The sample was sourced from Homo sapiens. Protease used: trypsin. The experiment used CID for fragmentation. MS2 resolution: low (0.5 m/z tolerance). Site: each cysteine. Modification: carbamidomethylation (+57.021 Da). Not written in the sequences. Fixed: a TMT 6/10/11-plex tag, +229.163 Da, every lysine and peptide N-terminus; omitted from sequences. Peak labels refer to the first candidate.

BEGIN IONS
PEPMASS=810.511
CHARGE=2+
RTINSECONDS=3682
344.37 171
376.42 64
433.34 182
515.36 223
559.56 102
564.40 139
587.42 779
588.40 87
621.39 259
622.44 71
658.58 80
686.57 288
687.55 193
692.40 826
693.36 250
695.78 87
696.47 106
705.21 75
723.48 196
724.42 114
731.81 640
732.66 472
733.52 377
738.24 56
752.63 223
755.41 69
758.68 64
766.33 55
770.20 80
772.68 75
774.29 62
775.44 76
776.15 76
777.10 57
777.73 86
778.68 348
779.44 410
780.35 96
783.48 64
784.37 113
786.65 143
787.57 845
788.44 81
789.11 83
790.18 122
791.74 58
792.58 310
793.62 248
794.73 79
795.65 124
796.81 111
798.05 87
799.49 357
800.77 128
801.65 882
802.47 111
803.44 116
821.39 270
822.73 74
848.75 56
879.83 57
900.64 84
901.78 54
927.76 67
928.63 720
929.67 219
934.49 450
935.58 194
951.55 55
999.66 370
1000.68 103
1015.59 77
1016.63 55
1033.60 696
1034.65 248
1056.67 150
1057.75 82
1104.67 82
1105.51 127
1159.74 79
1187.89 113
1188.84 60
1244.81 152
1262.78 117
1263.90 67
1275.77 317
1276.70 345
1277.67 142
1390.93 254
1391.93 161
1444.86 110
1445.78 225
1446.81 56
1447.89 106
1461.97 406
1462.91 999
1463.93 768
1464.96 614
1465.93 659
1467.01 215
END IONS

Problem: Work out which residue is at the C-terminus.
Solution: K, lysine.

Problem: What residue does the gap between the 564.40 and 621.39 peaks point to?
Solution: Peak-to-peak difference 56.99; matches glycine (G), residue mass 57.02.

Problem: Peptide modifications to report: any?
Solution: No, nothing to report.

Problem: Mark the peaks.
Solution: 376.42: y1, 433.34: y2, 559.56: a1, 564.40: y3, 587.42: b1, 588.40: b1 isotope, 621.39: y4, 622.44: y4 isotope, 658.58: a2, 686.57: b2, 692.40: y5, 693.36: y5 isotope, 799.49: b3, 801.65: precursor-H2O²⁺, 803.44: y6-H2O, 821.39: y6, 900.64: a4, 928.63: b4, 929.67: b4 isotope, 934.49: y7, 935.58: y7 isotope, 999.66: b5, 1000.68: b5 isotope, 1015.59: y8-H2O, 1033.60: y8, 1034.65: y8 isotope, 1056.67: b6, 1057.75: b6 isotope, 1159.74: a7, 1244.81: b8

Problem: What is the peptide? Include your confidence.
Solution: KVLEAGMGK
Est. probability: 0.99
Also possible: none

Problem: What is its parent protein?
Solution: Protein deacetylase HDAC6 (HDAC6, Q9UBN7), residues 873 to 881.